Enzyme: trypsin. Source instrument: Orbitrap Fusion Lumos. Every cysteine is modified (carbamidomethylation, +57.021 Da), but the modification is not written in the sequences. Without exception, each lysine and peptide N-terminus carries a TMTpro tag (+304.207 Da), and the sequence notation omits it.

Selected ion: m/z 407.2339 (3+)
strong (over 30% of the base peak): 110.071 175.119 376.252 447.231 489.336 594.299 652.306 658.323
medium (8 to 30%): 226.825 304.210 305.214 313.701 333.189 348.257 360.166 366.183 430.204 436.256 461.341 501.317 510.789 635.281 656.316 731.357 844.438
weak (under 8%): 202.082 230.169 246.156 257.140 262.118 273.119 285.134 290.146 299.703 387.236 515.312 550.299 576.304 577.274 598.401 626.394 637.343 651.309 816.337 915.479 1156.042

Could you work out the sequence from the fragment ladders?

Precursor m/z = 407.2339, charge = 3+, neutral mass = 1218.680 Da.

The y series is read from the C-terminus and starts from water plus a proton (19.018):
y1 175.119: +156.101 = R
y2 246.156: +71.037 = A
y3 333.189: +87.033 = S
y4 447.231: +114.042 = N
y5 594.299: +147.068 = F
y6 731.357: +137.058 = H
y7 844.438: +113.081 = L/I
Remaining mass between the last y ion and MH+: 375.25 = A with the terminal +304.21

b series (read from the N-terminus; start 1.007, a proton):
b1 376.252: +375.245 = A with the terminal +304.21
b2 489.336: +113.084 = L/I
b3 626.394: +137.058 = H

The matched peptide is AIHFNSAR, calculated mass 1218.679 Da. The ladders do not distinguish L from I.

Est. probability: 0.99
Peak identities: 594.299 y5+; 489.336 b2+; 110.071 imm(H); 376.252 b1+; 447.231 y4+; 175.119 y1+; 348.257 a1+; 731.357 y6+; 366.183 y6++; 305.214 whole tag; 461.341 a2+; 313.701 b3++; 430.204 y4-NH3+; 844.438 y7+; 333.189 y3+; 626.394 b3+; 262.118 internal FN; 387.236 b4++; 577.274 y5-NH3+; 285.134 internal HF; 257.140 internal HF-CO; 598.401 a3+; 246.156 y2+; 273.119 internal NSA; 202.082 internal NS